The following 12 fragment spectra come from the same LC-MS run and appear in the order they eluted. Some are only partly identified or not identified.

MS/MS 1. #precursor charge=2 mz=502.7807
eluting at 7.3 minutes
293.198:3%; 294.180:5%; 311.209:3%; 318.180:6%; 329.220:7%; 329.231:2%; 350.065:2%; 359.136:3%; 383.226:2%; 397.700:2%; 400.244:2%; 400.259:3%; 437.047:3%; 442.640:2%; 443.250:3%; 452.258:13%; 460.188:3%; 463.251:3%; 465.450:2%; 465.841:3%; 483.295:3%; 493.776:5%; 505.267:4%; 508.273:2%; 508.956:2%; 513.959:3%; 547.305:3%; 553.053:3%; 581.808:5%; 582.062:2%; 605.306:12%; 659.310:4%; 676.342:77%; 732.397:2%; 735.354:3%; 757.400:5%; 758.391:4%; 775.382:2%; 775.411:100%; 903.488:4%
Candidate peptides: {"TKVATWGNK": "99%"}
Calculated mass: 1003.5451 Da; Bond coverage: 5 of 8; Residues the ladder does not order: T5-W6, G7-K9
Peak annotations: 311.209 -> b3-H2O, 318.180 -> y3, 329.220 -> b3, 383.226 -> b4-NH3, 400.259 -> b4, 443.250 -> y8-H2O++, 452.258 -> y8++, 483.295 -> b5-H2O, 493.776 -> parent-H2O++, 605.306 -> y5, 659.310 -> y6-NH3, 676.342 -> y6, 757.400 -> y7-H2O, 758.391 -> y7-NH3, 775.411 -> y7

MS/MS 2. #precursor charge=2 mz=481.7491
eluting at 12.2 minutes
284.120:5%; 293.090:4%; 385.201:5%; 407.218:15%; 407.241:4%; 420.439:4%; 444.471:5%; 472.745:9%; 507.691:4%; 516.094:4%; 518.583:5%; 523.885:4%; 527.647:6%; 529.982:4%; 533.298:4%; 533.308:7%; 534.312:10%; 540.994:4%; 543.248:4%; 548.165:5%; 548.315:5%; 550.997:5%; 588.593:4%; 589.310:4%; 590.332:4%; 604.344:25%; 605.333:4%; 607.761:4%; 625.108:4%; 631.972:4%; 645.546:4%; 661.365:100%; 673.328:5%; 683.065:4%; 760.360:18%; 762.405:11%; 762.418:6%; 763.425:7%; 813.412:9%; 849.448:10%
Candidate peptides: {"[Acetyl]-ASTGASRSLA": "99%"}
Calculated mass: 961.4829 Da; Bond coverage: 7 of 9; Species: Mus musculus; Residues the ladder does not order: S6-R7, L9-A10
Peak annotations: 472.745 -> parent-H2O++, 533.308 -> y5, 604.344 -> y6, 661.365 -> y7, 673.328 -> b7, 760.360 -> b8, 762.405 -> y8, 849.448 -> y9

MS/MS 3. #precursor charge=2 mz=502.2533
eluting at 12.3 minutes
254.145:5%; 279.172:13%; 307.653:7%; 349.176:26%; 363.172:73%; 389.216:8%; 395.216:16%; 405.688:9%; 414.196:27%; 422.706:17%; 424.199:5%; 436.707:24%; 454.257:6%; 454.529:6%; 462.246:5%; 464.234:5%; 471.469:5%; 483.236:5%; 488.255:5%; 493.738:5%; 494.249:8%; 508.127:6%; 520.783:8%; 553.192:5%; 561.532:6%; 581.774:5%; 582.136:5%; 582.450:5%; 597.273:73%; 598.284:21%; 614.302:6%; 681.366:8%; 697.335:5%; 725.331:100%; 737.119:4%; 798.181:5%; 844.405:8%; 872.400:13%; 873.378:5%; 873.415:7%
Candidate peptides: {"RTHSDQFL": "95%"}
Calculated mass: 1002.4883 Da; Bond coverage: 5 of 7; Species: Mus musculus; Residues the ladder does not order: T2-H3, S4-D5
Peak annotations: 279.172 -> y2, 363.172 -> b6++, 389.216 -> y3-H2O, 395.216 -> b3, 424.199 -> y7++, 436.707 -> b7++, 464.234 -> b4-H2O, 493.738 -> parent-NH3++, 597.273 -> b5, 697.335 -> a6, 725.331 -> b6, 844.405 -> a7, 872.400 -> b7

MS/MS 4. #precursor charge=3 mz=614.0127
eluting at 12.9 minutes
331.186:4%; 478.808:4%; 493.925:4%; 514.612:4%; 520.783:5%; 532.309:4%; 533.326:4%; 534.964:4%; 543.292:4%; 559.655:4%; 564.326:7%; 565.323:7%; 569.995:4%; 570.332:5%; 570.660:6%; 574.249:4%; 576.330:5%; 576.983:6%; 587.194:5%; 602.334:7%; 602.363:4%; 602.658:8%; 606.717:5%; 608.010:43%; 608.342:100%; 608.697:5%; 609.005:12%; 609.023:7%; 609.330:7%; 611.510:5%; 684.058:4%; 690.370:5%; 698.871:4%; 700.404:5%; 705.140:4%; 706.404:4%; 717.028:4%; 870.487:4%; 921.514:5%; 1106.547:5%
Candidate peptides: {"QNKVVHVNGFGKITGKN": "60%", "none of these": "40%"}
Peak annotations: 532.309 -> y5, 608.010 -> parent-H2O+++, 608.342 -> parent-NH3+++, 700.404 -> y7-NH3, 706.404 -> b6, 921.514 -> y9

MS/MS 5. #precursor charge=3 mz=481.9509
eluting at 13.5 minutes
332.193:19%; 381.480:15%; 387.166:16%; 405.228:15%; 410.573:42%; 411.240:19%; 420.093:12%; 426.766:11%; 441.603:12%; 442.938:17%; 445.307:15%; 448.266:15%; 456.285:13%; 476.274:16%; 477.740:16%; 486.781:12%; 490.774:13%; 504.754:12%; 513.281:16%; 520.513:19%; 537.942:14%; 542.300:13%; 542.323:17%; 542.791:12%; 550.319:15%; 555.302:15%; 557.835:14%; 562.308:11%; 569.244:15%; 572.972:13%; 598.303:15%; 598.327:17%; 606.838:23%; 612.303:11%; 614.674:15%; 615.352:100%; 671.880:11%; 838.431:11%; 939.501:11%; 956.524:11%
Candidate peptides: {"TIKSNLDRALGKQ": "60%", "none of these": "40%"}
Peak annotations: 332.193 -> y3, 410.573 -> y11+++, 448.266 -> y12+++, 476.274 -> parent-NH3+++, 542.300 -> y10-H2O++, 542.791 -> y10-NH3++, 606.838 -> y11-NH3++, 615.352 -> y11++

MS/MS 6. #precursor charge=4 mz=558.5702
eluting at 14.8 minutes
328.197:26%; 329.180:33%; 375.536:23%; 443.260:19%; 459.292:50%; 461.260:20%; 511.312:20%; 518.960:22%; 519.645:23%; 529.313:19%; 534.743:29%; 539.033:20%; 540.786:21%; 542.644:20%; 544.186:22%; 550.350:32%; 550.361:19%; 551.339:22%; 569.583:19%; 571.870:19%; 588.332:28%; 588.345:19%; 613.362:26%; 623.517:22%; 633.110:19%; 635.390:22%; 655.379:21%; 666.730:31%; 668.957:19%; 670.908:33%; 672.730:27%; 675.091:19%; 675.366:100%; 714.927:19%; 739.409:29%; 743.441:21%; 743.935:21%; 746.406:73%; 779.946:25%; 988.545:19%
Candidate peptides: {"SEPRAPKLHKVIEASEIQAK": "90%"}
Calculated mass: 2230.2434 Da; Bond coverage: 5 of 19; Residues the ladder does not order: S1-V11, I12-E13, I17-K20
Peak annotations: 328.197 -> y3-H2O, 329.180 -> y3-NH3, 459.292 -> y4, 519.645 -> b14+++, 550.350 -> PRAPK internal, 588.332 -> y5, 613.362 -> b11-H2O++, 675.366 -> y6, 743.441 -> b13++, 746.406 -> y7, 988.545 -> y9

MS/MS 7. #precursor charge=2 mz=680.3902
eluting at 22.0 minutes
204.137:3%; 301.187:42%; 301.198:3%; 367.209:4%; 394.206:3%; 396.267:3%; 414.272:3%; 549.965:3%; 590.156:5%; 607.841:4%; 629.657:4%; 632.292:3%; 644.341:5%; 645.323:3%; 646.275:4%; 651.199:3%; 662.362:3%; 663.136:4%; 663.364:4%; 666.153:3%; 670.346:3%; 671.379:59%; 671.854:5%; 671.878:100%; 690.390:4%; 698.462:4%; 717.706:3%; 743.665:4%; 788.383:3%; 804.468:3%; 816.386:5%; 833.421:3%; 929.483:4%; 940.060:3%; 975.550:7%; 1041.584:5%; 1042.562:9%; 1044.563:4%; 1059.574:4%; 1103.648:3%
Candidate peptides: {"QQKYDGIILPGK": "99%"}
Calculated mass: 1358.7558 Da; Bond coverage: 6 of 11; Species: Mus musculus; Residues the ladder does not order: Y4-I7, G11-K12
Peak annotations: 204.137 -> y2, 301.187 -> y3, 367.209 -> b3-H2O, 414.272 -> y4, 607.841 -> y11-NH3++, 646.275 -> b5-NH3, 671.379 -> parent-H2O++, 671.878 -> parent-NH3++, 816.386 -> b7-NH3, 833.421 -> b7, 929.483 -> b8-NH3, 975.550 -> y9, 1041.584 -> b9-H2O, 1042.562 -> b9-NH3, 1059.574 -> b9, 1103.648 -> y10

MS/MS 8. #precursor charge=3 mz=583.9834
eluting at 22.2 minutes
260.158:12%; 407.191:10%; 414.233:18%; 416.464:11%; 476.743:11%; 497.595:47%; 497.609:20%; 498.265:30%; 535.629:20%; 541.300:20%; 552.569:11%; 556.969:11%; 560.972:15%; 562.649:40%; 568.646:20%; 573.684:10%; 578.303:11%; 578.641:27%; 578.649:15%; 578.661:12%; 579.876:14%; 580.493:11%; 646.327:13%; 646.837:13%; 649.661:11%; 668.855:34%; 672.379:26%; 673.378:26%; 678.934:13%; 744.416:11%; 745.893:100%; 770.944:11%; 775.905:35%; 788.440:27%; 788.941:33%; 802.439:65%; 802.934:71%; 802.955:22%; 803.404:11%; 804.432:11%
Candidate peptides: {"AKDVKFGADARALM[Oxidation]LQ": "90%"}
Calculated mass: 1748.9243 Da; Bond coverage: 5 of 15; Species: Mus musculus; Residues the ladder does not order: A1-K2, D3-V4, K5-L13
Peak annotations: 260.158 -> y2, 407.191 -> y3, 414.233 -> b4, 562.649 -> parent-CH4SO+++, 578.303 -> parent-NH3+++, 668.855 -> y12++, 672.379 -> b13++, 745.893 -> b14++, 775.905 -> y14++, 802.439 -> b15++, 802.934 -> b15++ 13C

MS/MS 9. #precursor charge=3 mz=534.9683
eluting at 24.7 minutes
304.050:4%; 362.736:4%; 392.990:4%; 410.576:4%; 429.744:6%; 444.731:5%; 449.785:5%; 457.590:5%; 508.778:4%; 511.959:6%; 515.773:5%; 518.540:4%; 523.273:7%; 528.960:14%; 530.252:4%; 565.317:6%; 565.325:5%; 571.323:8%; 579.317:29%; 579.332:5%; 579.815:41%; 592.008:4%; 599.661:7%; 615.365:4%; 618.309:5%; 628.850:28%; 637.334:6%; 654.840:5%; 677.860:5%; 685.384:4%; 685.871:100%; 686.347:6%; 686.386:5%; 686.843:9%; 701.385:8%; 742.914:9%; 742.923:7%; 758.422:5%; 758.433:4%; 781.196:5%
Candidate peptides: {"KFFRDHGGVIVNIT": "90%"}
Calculated mass: 1601.8678 Da; Bond coverage: 4 of 13; Species: Mus musculus; Residues the ladder does not order: K1-G7, G8-I10, I13-T14
Peak annotations: 444.731 -> b7++, 528.960 -> parent-H2O+++, 579.317 -> b10++, 579.815 -> b10++ 13C, 628.850 -> b11++, 685.871 -> b12++

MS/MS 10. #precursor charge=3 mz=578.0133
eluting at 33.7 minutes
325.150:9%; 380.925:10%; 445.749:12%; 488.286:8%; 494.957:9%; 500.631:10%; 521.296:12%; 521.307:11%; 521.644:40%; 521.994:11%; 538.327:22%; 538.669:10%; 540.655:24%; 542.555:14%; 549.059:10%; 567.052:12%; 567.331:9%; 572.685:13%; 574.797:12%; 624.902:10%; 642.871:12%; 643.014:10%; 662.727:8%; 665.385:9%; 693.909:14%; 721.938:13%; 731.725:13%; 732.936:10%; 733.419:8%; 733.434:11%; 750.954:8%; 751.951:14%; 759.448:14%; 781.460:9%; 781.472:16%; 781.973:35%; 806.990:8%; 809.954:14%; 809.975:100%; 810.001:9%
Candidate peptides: {"LGPESRIHLLRNLLT": "99%"}
Calculated mass: 1731.0155 Da; Bond coverage: 7 of 14; Species: Mus musculus; Residues the ladder does not order: E4-S5, R6-H8, L9-N12
Peak annotations: 445.749 -> b8++, 624.902 -> y10++, 693.909 -> b12++, 732.936 -> y12++, 733.434 -> y12++ 13C, 781.460 -> y13++, 806.990 -> b14++, 809.975 -> y14++

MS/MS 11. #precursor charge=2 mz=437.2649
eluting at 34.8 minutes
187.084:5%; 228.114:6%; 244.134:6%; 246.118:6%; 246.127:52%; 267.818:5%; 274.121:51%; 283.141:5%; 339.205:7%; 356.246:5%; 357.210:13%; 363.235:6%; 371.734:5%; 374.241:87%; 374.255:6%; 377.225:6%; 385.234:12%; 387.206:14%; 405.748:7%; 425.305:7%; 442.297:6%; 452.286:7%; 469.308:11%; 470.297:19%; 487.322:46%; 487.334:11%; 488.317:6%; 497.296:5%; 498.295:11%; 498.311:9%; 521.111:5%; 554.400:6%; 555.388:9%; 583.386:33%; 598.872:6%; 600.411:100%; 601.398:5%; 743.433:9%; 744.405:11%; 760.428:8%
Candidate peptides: {"SWLIKNL": "60%", "none of these": "40%"}
Peak annotations: 246.127 -> a2, 274.121 -> b2, 357.210 -> y3-NH3, 374.241 -> y3, 385.234 -> y6-NH3++, 387.206 -> b3, 470.297 -> y4-NH3, 487.322 -> y4, 583.386 -> y5-NH3, 600.411 -> y5

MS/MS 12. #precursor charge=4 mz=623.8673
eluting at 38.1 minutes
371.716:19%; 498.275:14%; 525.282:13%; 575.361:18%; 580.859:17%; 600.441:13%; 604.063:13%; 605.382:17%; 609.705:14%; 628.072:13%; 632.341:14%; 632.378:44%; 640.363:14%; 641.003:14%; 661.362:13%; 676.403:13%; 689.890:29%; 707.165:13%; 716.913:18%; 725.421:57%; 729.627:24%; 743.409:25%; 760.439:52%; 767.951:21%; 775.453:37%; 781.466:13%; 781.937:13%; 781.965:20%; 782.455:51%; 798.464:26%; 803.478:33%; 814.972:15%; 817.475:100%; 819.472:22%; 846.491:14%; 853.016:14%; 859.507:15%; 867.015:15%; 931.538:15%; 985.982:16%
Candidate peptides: {"VAALPRGSRVEIEAIAVQGPFIKA": "90%"}
Calculated mass: 2491.4275 Da; Bond coverage: 9 of 23; Species: Mus musculus; Residues the ladder does not order: A2-V10, E11-E13, P20-A24
Peak annotations: 575.361 -> y5, 632.378 -> y6, 689.890 -> b13++, 716.913 -> b14-NH3++, 725.421 -> b14++, 743.409 -> y14++, 760.439 -> y7, 781.965 -> b15++, 798.464 -> y23+++, 817.475 -> b16++, 859.507 -> y8, 867.015 -> b17++

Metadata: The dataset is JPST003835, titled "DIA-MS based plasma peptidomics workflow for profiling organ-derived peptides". Species of origin: Mus musculus. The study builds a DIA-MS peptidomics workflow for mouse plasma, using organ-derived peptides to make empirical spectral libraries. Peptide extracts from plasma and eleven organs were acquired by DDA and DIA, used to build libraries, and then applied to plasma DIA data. Sample conditions: material: liver; extract: endogenous peptide extract. No protease was used to prepare these peptides. Instrument = timsTOF HT.